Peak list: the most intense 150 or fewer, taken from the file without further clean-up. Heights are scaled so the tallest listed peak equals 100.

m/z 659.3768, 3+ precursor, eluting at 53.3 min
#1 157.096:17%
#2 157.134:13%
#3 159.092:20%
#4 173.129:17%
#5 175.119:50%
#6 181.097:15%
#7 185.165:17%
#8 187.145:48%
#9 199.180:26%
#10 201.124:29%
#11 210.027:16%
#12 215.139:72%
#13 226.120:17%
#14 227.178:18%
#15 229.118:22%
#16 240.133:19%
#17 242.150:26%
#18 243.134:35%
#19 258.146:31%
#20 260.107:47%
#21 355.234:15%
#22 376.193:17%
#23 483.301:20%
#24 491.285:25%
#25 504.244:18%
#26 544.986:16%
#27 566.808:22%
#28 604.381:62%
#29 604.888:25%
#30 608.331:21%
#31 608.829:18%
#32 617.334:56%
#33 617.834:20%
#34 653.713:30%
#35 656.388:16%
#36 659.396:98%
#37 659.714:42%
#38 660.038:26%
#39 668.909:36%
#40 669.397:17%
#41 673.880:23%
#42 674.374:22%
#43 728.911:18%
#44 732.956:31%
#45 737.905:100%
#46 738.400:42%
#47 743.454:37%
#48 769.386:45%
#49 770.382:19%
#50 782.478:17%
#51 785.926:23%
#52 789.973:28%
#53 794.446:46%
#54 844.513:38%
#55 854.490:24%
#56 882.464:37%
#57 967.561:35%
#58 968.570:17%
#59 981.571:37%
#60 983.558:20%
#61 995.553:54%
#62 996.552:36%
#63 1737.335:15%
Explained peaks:
844.513 y7
981.571 y8 +H
491.285 y8++
604.381 y10++ +LL
769.386 b7
882.464 b8 +L
995.553 b9 +L
566.808 b10++ +H
617.334 b11++ +T
673.880 b12++ +L
737.905 b13++ +Q
794.446 b14++ +L
258.146 y2-H2O
376.193 b7-H2O++
608.331 b11-H2O++
785.926 b14-NH3++
967.561 a9
187.145 int(TL-CO)
215.139 int(TL)
242.150 int(LQ)
243.134 int(LE)
355.234 int(LQL)
604.888 y10++ isotope
608.829 b11-H2O++ isotope
617.834 b11++ isotope
738.400 b13++ isotope
770.382 b7 isotope
968.570 a9 isotope
996.552 b9 isotope
Sequences that fit:
1. SRGPLEELLHTLQLLEK [secure]
Elemental formula: C88H150N24O27 | Monoisotopic mass: 1975.1102 Da | Matched intensity: 54% | Cleavages seen: 8 of 16 | Taxon: Homo sapiens

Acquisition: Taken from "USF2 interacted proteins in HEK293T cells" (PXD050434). The sample was prepared from Homo sapiens. The sample: strain: HEK293T; material: cells; genotype: overexpression of GFP-USF2; treatment: GFP-Trap pull-down (bait GFP-USF2); extract: GFP-Trap eluate. Protease used: trypsin. Spectra were acquired by HCD fragmentation; the instrument was Orbitrap Exploris 240.